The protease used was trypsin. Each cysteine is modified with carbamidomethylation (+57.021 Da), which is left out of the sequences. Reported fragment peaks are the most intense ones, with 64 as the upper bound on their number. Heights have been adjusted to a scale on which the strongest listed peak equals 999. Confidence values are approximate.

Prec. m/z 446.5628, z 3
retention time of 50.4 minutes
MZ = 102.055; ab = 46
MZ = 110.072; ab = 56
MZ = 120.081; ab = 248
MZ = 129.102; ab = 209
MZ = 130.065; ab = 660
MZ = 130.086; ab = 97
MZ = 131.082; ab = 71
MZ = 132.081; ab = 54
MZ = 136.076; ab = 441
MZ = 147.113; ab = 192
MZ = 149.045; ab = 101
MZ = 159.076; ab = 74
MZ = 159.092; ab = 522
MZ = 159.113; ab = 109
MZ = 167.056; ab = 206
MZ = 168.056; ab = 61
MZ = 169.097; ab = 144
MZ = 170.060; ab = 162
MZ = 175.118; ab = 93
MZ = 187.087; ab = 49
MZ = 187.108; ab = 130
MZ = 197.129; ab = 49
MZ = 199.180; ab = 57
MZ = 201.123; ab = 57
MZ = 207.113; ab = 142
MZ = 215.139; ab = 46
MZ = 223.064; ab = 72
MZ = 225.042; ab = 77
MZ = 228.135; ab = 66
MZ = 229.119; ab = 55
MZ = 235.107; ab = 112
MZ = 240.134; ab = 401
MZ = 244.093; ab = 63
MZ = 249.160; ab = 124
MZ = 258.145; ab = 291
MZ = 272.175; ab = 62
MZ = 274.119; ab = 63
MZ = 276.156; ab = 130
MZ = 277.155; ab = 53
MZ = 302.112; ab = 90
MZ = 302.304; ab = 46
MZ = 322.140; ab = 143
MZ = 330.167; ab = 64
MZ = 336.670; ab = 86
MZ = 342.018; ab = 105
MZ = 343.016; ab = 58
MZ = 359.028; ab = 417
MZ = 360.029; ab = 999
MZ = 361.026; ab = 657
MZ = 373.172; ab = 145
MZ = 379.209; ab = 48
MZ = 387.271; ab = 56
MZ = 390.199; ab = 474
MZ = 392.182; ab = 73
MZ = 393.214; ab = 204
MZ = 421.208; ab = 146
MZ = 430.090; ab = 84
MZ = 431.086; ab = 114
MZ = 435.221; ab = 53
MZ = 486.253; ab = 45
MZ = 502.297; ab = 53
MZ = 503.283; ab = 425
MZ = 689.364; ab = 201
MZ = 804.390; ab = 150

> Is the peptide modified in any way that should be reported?
The answer is no.

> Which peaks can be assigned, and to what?
147.113 [y1] | 276.156 [y2] | 390.199 [y3] | 503.283 [y4] | 689.364 [y5] | 804.390 [y6] | 187.108 [b2] | 258.145 [b3] | 421.208 [b4] | 129.102 [y1-H2O] | 130.086 [y1-NH3] | 373.172 [y3-NH3] | 187.087 [y3-NH3 2+] | 486.253 [y4-NH3] | 336.670 [y5-NH3 2+] | 169.097 [b2-H2O] | 240.134 [b3-H2O] | 159.113 [a2] | 393.214 [a4] | 322.140 [int. SAY] | 392.182 [int. YID] | 435.221 [int. SAYI] | 102.055 [Imm-E] | 136.076 [Imm-Y] | 159.092 [Imm-W]

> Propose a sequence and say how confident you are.
VSAYIDWINEK
Assignment confidence: very strong

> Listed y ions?
y1, y2, y3, y4, y5 and y6.